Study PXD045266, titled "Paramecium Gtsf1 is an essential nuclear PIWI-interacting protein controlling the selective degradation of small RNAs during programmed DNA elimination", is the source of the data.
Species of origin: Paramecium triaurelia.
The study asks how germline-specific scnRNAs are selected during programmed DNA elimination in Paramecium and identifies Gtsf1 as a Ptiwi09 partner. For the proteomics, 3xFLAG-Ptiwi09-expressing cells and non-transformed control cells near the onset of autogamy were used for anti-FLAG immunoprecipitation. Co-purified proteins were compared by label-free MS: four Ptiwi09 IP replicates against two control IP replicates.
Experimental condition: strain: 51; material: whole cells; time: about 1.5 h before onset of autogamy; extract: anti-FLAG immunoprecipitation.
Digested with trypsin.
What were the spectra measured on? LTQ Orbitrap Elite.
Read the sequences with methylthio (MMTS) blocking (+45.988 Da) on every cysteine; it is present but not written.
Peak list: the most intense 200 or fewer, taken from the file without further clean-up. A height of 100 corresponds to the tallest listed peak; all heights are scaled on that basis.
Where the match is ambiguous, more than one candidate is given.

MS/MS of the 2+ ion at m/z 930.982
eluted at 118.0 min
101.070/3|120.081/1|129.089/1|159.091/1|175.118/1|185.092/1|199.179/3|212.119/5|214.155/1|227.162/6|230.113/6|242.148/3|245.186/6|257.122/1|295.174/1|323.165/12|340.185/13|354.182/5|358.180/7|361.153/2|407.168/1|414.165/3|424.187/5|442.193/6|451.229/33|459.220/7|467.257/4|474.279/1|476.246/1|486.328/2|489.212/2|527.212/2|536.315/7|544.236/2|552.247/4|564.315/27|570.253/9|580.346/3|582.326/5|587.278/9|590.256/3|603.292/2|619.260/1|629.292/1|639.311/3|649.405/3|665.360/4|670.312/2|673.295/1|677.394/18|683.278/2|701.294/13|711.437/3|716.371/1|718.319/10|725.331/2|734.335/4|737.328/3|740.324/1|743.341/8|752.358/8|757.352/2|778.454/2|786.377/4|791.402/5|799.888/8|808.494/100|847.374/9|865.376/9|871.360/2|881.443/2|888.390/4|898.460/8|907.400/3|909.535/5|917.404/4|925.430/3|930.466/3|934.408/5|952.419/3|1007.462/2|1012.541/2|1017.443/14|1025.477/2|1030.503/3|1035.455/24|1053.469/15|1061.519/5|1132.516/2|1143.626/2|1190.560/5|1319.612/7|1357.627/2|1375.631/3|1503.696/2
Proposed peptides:
1. QTQTQMFSTPPQQLIL	99%
Intensity explained: 60%
Peptide ends: one end was not made by the enzyme
Order taken from the database: Q1-T2, Q3-T4, P11-Q12
Labelled peaks:
101.070 a1
120.081 imm F
214.155 internal QL-CO
230.113 b2
242.148 internal QL
245.186 y2
257.122 internal QQ
361.153 internal TQM
442.193 b4-NH3
451.229 internal PPQQ
459.220 b4
486.328 y4
489.212 internal QTQM
564.315 internal PPQQL
570.253 b5-NH3
580.346 internal PQQLI
587.278 b5
677.394 internal PPQQLI
701.294 b6-NH3
711.437 y6
718.319 b6
808.494 y7
847.374 b7-H2O
865.376 b7
909.535 y8
934.408 b8-H2O
952.419 b8
1025.477 a9
1035.455 b9-H2O
1053.469 b9
1132.516 b10-H2O
1143.626 y10
1357.627 b12-H2O
1375.631 b12
1503.696 b13